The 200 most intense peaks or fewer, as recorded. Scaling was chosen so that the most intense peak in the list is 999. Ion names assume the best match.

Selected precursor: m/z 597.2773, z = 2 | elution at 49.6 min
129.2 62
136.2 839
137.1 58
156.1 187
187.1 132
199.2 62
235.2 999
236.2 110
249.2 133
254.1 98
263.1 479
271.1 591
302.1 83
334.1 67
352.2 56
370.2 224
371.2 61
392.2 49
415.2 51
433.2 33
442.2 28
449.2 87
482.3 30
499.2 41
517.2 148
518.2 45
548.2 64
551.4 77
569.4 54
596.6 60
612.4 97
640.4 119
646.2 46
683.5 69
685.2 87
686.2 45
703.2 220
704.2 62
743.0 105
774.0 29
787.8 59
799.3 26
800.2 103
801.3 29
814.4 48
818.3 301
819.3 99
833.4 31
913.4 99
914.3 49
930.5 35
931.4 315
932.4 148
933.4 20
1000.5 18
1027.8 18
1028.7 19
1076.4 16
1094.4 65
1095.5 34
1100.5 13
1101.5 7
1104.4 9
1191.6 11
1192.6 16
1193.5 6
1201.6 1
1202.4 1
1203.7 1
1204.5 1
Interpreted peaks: 156.1 y1; 271.1 y2; 370.2 y3; 517.2 y4; 646.2 y5; 703.2 y6; 818.3 y7; 931.4 y8; 1094.4 y9; 263.1 b2; 548.2 b5; 254.1 y2-NH3; 499.2 y4-H2O; 685.2 y6-H2O; 913.4 y8-H2O; 1076.4 y9-H2O; 235.2 a2; 136.2 imm. Y; 371.2 y3 isotope; 518.2 y4 isotope; 704.2 y6 isotope; 819.3 y7 isotope; 932.4 y8 isotope; 1095.5 y9 isotope
Proposed sequence: VYLDGEFVN[Deamidated]H
ID confidence: 99%
Lower-ranked matches: none close
Modified residues: deamidation on N9
Molecular formula: C55H76N12O18
Calculated monoisotopic mass: 1192.5401 Da
Observed mass: 1192.540 Da
Stretches of unproven order: none

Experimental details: Digestion of the proteins employed trypsin. These are HCD spectra acquired on Orbitrap Fusion. Fragments were measured at unit resolution, so match them within 0.5 m/z.